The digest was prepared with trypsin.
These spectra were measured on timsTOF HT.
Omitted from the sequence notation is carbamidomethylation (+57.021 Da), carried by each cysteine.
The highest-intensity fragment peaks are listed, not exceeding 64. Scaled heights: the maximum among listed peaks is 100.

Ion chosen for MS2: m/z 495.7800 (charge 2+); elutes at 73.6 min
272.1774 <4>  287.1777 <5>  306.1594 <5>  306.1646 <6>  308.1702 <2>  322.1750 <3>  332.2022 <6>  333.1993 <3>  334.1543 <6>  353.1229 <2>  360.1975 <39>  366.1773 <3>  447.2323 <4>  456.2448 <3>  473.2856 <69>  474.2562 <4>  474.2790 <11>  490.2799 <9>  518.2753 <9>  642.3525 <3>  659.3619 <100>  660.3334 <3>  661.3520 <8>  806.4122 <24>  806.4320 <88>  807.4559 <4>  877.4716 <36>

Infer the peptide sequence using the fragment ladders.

Precursor record: m/z 495.7800 | charge 2+ | neutral mass 989.545 Da.

Starting from water plus a proton (19.018), the y series reads from the C-terminus:
y 360.1975: +341.1797 = a gap, left open
y 473.2856: +113.0881 = L/I
y 659.3619: +186.0763 = W
y 806.4320: +147.0701 = F
y 877.4716: +71.0396 = A
From the final y ion to the whole peptide (MH+): 113.08 = L/I

b series read N-terminus first; origin at a proton (1.007):
b 332.2022: +331.1949 = a gap, left open
b 518.2753: +186.0731 = W

Together the steps give LAFWL{341.1797}, with each open stretch written as its mass. Mass does not tell L from I, so L stands for either.

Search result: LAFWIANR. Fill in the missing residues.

341.1797: ANR, 341.181 by calculation
Whole peptide: calculated 989.545 Da, measured 989.545.

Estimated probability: 0.99
Peak labels:
360.1975,y3 +ANR
473.2856,y4 +I
659.3619,y5 +W
806.4320,y6 +F
877.4716,y7 +A
332.2022,b3 +LAF
518.2753,b4 +W
490.2799,a4
306.1594,internal FW-CO
334.1543,internal FW